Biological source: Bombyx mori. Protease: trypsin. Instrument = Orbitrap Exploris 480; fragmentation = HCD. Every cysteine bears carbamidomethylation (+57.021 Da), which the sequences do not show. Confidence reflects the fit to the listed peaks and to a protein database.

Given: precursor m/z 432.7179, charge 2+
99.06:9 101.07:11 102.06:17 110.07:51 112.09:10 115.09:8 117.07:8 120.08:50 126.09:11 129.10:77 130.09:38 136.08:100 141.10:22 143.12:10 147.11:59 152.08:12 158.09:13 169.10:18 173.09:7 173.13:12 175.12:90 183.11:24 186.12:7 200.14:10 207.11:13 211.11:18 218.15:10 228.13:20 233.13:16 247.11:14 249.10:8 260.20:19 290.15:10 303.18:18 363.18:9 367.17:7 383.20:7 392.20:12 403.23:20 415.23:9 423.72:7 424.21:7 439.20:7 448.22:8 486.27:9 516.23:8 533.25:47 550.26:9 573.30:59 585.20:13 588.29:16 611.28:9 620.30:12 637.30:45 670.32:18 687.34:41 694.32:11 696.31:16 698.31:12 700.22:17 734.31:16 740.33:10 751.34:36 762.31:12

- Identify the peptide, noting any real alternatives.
  LNSM(ox)LDR - 0.99

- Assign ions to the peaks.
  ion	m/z
y1	175.12
y2	290.15
y3	403.23
y4	550.26
y5	637.30
y6	751.34
b2	228.13
y1-NH3	158.09
y4-CH4SO	486.27
y5-CH4SO	573.30
y6-CH4SO	687.34
y6-NH3	734.31
y6-H2O++	367.17
b2-NH3	211.11
a2	200.14
Imm-R-NH3	112.09

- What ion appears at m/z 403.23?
  m/z 403.23 is y3: the last 3 residues (LDR), charge 1+.

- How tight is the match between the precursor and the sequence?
  Calculation gives m/z 432.7158, hence an error of +4.8 ppm.

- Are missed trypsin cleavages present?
  Missed sites: 0.

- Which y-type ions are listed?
  y1, y2, y3, y4, y5 and y6.